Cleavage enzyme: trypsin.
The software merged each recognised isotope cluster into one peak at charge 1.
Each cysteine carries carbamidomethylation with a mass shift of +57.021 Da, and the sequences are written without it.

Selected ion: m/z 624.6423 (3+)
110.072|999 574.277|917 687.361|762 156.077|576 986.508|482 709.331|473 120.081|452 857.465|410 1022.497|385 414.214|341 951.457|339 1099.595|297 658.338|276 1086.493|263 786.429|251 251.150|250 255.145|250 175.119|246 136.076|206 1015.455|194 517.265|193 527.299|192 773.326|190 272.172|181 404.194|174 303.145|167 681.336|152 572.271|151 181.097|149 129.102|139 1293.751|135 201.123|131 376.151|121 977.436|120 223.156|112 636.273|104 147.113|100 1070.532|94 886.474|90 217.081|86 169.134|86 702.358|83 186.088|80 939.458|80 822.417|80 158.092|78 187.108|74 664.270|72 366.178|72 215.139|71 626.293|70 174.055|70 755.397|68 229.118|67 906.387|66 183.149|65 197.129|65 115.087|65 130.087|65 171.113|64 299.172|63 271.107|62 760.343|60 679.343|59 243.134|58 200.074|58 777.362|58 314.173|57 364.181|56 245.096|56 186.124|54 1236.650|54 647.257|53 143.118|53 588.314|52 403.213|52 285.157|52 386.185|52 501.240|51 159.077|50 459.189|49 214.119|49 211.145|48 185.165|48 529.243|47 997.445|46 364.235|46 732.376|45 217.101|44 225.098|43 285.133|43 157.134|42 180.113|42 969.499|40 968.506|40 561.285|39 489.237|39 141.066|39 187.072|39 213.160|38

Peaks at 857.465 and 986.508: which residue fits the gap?
Between the peaks lies a gap of 129.043, matching glutamate (E), for which the residue mass is 129.043.

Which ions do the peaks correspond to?
imm. H = 110.07, imm. Y = 136.08, internal AV-CO = 143.12, y1-NH3 = 158.09, internal AV = 171.11, y1 = 175.12, b2-CH4SO = 181.10, internal VL-CO = 185.17, internal DL-CO = 201.12, internal VL = 213.16, internal LE-CO = 215.14, a2 = 217.10, internal LH-CO = 223.16, internal DL = 229.12, internal LE = 243.13, b2 = 245.10, internal LH = 251.15, y2-NH3 = 255.15, y2 = 272.17, internal LGN = 285.16, internal LEA = 314.17, internal LHL = 364.24, internal DLH = 366.18, internal PYD = 376.15, y3-NH3 = 386.19, y3 = 403.21, b4-CH4SO = 459.19, internal PYDL = 489.24, internal YDLH = 529.24, b5-CH4SO = 572.27, y5 = 574.28, internal PYDLH = 626.29, b5 = 636.27, y6 = 687.36, b6-CH4SO = 709.33, b6 = 773.33, y7 = 786.43, b7-CH4SO = 822.42, y8 = 857.47, b8-CH4SO = 951.46, y9-H2O = 968.51, y9 = 986.51, b8-H2O = 997.45, b8 = 1015.46, b9-CH4SO = 1022.50, b9 = 1086.49, y10 = 1099.60, y11 = 1236.65

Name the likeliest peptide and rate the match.
M(ox)PYDLHLEAVLGNMPR
Posterior probability: 0.99

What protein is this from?
Phosphoribosylformylglycinamidine synthase (LOC118281765, A0A9R0E1J0, Spodoptera frugiperda), residues 632 to 647 (not unique: other genes encoding it, 1).

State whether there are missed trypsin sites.
No missed cleavages.